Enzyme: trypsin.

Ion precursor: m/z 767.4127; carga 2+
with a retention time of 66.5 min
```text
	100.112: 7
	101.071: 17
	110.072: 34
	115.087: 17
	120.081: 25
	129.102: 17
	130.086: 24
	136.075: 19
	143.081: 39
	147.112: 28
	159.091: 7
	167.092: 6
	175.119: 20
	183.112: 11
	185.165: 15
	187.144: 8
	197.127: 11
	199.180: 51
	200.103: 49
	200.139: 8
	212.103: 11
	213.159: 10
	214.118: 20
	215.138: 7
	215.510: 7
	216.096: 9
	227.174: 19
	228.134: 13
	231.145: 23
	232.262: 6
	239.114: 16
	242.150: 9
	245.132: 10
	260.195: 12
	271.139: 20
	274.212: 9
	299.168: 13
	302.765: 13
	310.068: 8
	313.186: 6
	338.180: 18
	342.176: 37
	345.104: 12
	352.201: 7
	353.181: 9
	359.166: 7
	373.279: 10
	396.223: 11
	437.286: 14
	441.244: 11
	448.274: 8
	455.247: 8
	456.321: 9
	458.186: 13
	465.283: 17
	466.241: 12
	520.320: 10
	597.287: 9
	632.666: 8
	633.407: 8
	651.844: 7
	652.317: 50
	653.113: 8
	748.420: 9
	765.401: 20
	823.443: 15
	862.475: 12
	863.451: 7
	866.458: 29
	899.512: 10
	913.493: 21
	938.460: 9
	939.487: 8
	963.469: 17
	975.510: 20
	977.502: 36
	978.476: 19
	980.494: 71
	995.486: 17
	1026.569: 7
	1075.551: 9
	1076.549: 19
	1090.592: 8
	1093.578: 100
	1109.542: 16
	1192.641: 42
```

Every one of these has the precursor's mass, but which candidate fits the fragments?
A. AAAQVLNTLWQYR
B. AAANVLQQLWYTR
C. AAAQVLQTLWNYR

A
In terms of matched b and y ions, the counts are 13 for A, 4 for B and 9 for C.

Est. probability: 99%
Explained peaks: {"imm. Q": 101.071, "a2": 115.087, "imm. Y": 136.075, "b2": 143.081, "imm. W": 159.091, "y1": 175.119, "b3": 214.118, "internal AAQ": 271.139, "internal AQV": 299.168, "y2": 338.180, "b4": 342.176, "b5": 441.244, "y3": 466.241, "y10-H2O^2": 651.844, "y4": 652.317, "y5": 765.401, "y6": 866.458, "y7-NH3": 963.469, "y7": 980.494, "y8-NH3": 1076.549, "y8": 1093.578, "y9": 1192.641}